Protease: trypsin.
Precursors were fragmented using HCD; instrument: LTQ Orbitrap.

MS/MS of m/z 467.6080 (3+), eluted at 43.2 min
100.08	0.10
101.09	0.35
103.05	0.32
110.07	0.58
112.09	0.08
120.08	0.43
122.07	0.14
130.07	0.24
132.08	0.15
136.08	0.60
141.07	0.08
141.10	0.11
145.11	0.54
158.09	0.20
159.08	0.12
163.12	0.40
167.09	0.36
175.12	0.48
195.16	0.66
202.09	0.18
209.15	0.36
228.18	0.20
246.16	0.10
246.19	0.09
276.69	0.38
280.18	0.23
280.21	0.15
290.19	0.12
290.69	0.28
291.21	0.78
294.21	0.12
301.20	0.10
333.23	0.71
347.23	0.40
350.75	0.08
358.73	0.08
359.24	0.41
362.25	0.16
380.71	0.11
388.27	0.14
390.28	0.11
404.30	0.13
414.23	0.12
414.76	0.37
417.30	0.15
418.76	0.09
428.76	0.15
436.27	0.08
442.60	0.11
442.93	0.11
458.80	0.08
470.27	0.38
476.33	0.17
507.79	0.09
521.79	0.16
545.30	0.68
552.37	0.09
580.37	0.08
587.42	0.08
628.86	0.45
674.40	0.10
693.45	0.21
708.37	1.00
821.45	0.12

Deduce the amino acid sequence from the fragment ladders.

Precursor at m/z 467.6080 and 3+, hence neutral mass 1399.802 Da.

y ladder, starting at 19.018 for water plus a proton, read from the C-terminus:
y1 175.12: +156.10 = R
y2 246.16: +71.04 = A
y3 359.24: +113.08 = L/I
y4 545.30: +186.06 = E(+57.02)
y5 708.37: +163.07 = Y
y6 821.45: +113.08 = L/I
Spacing between the final y ion and MH+: 579.36 = a gap that fits K(+144.10) + Y, after taking off the terminal +144.10 (order open)

b-ion series, N-terminus onward, starting at 1.007 (a proton):
b1 417.30: +416.29 = K(+144.10) with the terminal +144.10
b2 580.37: +163.07 = Y
b3 693.45: +113.08 = L/I

So the match is [+144.1021]-K[+144.1021]YLYE[+57.0215]IAR, and its mass works out to 1399.807 Da. The mass differences alone cannot distinguish L from I.

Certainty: 0.90
Assignments: immonium R-NH3 112.09 | immonium Y 136.08 | cleaved tag 145.11 | y1-NH3 158.09 | y1 175.12 | b1++ 209.15 | y2 246.16 | b2++ 290.69 | b3++ 347.23 | y3 359.24 | b1 417.30 | b4++ 428.76 | b5++ 521.79 | y4 545.30 | a2 552.37 | b2 580.37 | b3 693.45 | y5 708.37 | y6 821.45